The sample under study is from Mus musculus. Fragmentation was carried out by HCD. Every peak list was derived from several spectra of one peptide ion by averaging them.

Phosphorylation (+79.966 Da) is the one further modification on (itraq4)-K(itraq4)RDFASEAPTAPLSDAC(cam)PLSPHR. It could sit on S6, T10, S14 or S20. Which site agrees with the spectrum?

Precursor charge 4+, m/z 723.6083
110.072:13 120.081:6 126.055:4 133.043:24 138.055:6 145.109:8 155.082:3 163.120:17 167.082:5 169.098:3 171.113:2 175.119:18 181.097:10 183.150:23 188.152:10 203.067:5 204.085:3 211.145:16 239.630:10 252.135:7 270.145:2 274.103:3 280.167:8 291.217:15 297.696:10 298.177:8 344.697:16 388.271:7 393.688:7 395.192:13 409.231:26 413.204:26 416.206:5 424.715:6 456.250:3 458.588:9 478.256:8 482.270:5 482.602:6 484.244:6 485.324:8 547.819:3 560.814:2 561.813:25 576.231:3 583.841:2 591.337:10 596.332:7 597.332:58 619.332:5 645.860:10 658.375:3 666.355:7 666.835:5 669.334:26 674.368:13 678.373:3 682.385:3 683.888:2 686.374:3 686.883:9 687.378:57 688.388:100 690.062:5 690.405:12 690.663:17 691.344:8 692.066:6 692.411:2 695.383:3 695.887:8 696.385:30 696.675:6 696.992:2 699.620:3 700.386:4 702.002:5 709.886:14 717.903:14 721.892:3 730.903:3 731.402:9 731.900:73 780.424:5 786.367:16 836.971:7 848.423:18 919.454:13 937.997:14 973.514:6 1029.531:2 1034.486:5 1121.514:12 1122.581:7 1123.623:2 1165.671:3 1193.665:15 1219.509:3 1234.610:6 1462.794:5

The location is S20: (itraq4)-K(itraq4)RDFASEAPTAPLSDAC(cam)PLS(ph)PHR. y(6)++ at 393.688, y(6)+ at 786.367 and b(15)++ at 937.997: consistent with S20, not with S14. Evidence: b(10)++ at 696.385, b(11)++ at 731.900 and y(6)+ at 786.367. Fits S20. Does not fit T10. S20 accounts for b(8)++ at 597.332, b(10)++ at 696.385 and b(11)++ at 731.900, which S6 cannot do.

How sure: 99%
Annotation: imm. H 110.072, imm. F 120.081, imm. C(cam) 133.043, cleaved tag 145.109, int(AP) 169.098, y(1)+ 175.119, int(PL-CO) 183.150, int(SD) 203.067, int(PL) 211.145, y(4)-H3PO4++ 239.630, int(APT-H2O) 252.135, int(APT) 270.145, int(SDA) 274.103, int(PLS-H2O) 280.167, int(PLS) 298.177, y(6)-H3PO4++ 344.697, y(6)++ 393.688, y(3)+ 409.231, int(PLSD) 413.204, y(7)-H3PO4++ 424.715, y(4)-H3PO4+ 478.256, int(PLSDA) 484.244, b(7)++ 561.813, y(4)+ 576.231, y(5)-H3PO4+ 591.337, b(8)++ 597.332, b(9)++ 645.860, b(10)-H2O++ 687.378, y(6)-H3PO4+ 688.388, b(10)++ 696.385, b(11)++ 731.900, b(12)++ 780.424, y(6)+ 786.367, b(13)++ 836.971, y(7)-H3PO4+ 848.423, y(8)-H3PO4+ 919.454, b(15)++ 937.997, b(16)++ 973.514, y(9)-H3PO4+ 1034.486, y(10)-H3PO4+ 1121.514, a(8)+ 1165.671, b(8)+ 1193.665, y(10)+ 1219.509, y(11)-H3PO4+ 1234.610, b(11)+ 1462.794